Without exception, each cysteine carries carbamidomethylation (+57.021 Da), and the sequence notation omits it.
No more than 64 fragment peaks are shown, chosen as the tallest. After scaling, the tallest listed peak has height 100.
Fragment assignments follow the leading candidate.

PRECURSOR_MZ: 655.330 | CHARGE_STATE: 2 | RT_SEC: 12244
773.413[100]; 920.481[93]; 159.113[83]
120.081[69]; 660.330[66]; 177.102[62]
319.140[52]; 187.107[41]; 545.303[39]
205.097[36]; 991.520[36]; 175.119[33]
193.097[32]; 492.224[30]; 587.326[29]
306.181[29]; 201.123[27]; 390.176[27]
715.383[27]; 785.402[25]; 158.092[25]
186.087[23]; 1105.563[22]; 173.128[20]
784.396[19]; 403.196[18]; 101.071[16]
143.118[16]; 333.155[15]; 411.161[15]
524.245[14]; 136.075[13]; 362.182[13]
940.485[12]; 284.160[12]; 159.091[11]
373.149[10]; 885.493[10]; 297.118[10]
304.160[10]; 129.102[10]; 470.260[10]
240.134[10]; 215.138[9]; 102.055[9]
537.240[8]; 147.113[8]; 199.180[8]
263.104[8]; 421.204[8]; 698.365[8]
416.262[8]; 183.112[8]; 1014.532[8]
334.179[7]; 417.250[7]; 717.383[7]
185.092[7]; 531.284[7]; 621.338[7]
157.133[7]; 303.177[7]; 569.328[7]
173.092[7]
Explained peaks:
* 773.413 = y6
* 920.481 = y7
* 120.081 = imm. F
* 660.330 = y5
* 177.102 = a2
* 319.140 = b3
* 545.303 = y4
* 205.097 = b2
* 991.520 = y8
* 175.119 = y1
* 390.176 = b4
* 158.092 = y1-NH3
* 186.087 = int(NA)
* 1105.563 = y9
* 101.071 = imm. Q
* 333.155 = int(FNA)
* 362.182 = a4
* 373.149 = b4-NH3
* 304.160 = y2
* 470.260 = int(IDQI)
* 537.240 = b5
* 417.250 = y3
Proposed sequence: GFNAFIDQIT(+27.99)R
How sure: 0.90
Other candidates: none
Elemental formula: C59H88N16O18
Share of listed intensity explained: 54%
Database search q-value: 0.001

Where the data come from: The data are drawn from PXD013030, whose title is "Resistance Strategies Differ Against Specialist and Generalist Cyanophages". Sample conditions: organism: Synechococcus; treatment: uninfected. enzyme=trypsin. Mass spectrometer: Q Exactive. Fragmentation method: HCD.